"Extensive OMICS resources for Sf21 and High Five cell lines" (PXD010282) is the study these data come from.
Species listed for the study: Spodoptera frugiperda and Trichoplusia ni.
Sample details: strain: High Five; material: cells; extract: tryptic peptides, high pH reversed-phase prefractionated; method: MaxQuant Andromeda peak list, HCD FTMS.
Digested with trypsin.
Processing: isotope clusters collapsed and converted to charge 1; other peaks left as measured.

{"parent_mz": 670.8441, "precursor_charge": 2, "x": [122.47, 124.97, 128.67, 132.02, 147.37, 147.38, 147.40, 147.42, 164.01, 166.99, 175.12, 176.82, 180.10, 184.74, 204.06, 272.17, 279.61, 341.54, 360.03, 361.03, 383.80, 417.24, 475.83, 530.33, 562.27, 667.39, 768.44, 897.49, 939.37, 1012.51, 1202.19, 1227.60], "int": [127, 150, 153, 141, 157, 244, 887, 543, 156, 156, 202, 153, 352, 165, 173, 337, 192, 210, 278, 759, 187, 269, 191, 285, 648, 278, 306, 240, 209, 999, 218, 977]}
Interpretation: LSQDETHLLER, 0.99
Mods: none | Theoretical neutral mass: 1339.6732 Da | Error: +0.3 ppm | Explained intensity: 41% | Bond coverage: 8 of 10 | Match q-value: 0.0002 | From protein: glucuronosyl-galactosyl-proteoglycan 4-alpha-N-acetylglucosaminyltransferase (LOC113493550, A0A7E5VGF1) | Location: 866-876 | Taxon: Trichoplusia ni | Neutral mass: 1339.674 Da | Residues whose order the peaks leave open: S2-Q3, L9-E10
Annotation:
175.12  y1
417.24  y3
530.33  y4
667.39  y5
768.44  y6
897.49  y7
1012.51  y8
1227.60  y10
562.27  y9-NH3^2